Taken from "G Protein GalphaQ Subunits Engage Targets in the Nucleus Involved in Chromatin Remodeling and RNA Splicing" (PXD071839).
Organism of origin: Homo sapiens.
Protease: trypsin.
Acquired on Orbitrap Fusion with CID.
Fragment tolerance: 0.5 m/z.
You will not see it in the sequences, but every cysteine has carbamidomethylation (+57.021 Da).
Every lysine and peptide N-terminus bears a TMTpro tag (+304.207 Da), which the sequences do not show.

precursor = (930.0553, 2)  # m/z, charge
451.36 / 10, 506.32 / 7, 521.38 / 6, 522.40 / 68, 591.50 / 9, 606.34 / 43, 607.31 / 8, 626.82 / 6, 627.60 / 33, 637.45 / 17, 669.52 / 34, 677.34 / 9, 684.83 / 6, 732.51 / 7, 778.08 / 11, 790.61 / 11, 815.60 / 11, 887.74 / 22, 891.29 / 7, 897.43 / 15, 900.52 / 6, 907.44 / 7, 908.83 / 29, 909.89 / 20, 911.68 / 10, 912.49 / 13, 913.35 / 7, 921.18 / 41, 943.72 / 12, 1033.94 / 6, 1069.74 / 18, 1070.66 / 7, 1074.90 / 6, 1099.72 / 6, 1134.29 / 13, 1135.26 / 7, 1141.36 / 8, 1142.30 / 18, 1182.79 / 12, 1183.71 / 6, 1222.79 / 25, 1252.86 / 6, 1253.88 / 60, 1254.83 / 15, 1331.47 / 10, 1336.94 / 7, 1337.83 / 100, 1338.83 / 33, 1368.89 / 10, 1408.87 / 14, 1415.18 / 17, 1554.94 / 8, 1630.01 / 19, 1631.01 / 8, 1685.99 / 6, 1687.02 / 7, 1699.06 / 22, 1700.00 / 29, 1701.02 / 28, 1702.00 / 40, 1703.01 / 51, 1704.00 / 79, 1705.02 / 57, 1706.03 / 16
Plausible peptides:
  GEN(+0.98)ALKDAK (0.99)
Calculated mass: 1858.0982 Da
Mass error: -1.1 ppm
Matched intensity: 46%
Bonds covered: 7 of 8
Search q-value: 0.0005
Species: Homo sapiens
Precursor neutral mass: 1858.096 Da
Fragment ions: y1 (451.36), y2 (522.40), b3 (606.34), b3 M+1 (607.31), y6 2+ (627.60), y3 (637.45), b7 2+ (669.52), b4 (677.34), y7 2+ (684.83), b5 (790.61), prec-H2O 2+ (921.18), y4 (1069.74), y4 M+1 (1070.66), y5 (1182.79), y5 M+1 (1183.71), b6 (1222.79), y6 (1253.88), y6 M+1 (1254.83), b7 (1337.83), b7 M+1 (1338.83), y7 (1368.89), b8 (1408.87)